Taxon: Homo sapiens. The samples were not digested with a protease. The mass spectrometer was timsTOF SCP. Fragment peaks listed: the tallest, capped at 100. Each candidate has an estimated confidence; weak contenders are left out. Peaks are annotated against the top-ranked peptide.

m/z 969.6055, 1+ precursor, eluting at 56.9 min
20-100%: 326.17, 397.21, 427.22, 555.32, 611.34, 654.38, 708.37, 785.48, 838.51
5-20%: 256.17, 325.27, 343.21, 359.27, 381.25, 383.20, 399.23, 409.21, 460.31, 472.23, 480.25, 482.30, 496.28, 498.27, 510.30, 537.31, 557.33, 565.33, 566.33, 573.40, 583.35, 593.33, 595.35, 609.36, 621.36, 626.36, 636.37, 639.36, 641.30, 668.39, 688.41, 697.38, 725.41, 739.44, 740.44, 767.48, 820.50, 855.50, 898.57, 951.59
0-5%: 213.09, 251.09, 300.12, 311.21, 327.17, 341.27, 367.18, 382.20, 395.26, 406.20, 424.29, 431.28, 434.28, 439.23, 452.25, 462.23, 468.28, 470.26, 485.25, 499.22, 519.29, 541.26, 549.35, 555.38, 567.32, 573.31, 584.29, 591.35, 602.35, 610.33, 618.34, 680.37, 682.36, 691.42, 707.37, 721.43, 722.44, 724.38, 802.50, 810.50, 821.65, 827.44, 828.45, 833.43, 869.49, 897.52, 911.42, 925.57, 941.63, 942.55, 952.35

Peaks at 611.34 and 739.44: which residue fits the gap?
Spacing 128.10 -> lysine (K), residue mass 128.09.

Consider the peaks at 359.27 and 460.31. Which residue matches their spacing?
The observed gap, 101.04, agrees with the residue mass of threonine (T), 101.05.

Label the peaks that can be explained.
| m/z | ion |
|---|---|
| 326.17 | internal LPD |
| 359.27 | y3 |
| 397.21 | b4 |
| 427.22 | internal PDLT |
| 460.31 | y4 |
| 482.30 | a5 |
| 510.30 | b5 |
| 555.32 | internal PDLTK |
| 555.38 | y5-H2O |
| 573.40 | y5 |
| 583.35 | a6 |
| 593.33 | b6-H2O |
| 611.34 | b6 |
| 654.38 | internal PDLTKV |
| 688.41 | y6 |
| 721.43 | b7-H2O |
| 739.44 | b7 |
| 767.48 | y7-H2O |
| 785.48 | y7 |
| 820.50 | b8-H2O |
| 838.51 | b8 |
| 898.57 | y8 |
| 951.59 | precursor-H2O |

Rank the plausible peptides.
ALPDLTKVI
ID confidence: 99%